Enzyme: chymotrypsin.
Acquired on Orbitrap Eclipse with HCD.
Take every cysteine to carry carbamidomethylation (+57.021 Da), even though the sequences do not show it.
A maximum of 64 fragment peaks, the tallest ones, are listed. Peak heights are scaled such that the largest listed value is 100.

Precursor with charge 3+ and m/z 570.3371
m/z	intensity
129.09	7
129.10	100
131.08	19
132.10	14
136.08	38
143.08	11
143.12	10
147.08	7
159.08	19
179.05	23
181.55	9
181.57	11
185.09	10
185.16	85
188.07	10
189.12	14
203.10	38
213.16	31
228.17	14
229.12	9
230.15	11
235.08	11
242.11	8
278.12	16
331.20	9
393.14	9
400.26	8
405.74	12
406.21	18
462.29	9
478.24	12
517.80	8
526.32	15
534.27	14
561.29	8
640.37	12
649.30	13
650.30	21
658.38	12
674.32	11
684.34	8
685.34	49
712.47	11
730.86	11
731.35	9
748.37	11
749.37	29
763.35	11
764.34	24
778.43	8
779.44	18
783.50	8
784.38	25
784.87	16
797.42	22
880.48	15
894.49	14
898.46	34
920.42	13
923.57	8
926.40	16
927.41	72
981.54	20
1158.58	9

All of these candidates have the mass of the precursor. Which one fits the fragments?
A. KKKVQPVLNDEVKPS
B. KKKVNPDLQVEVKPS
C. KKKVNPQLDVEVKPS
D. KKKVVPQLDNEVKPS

Answer B: KKKVNPDLQVEVKPS. b and y ion matches: 5 for A, 9 for B, 6 for C and 4 for D.

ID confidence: secure, 99%
Labelled peaks:
203.10 y2+
331.20 y3+
658.38 y6+
129.10 b2++
405.74 b7++
923.57 b8+
462.29 b8++
526.32 b9++
640.37 b11++
185.09 y2-H2O+
517.80 b9-NH3++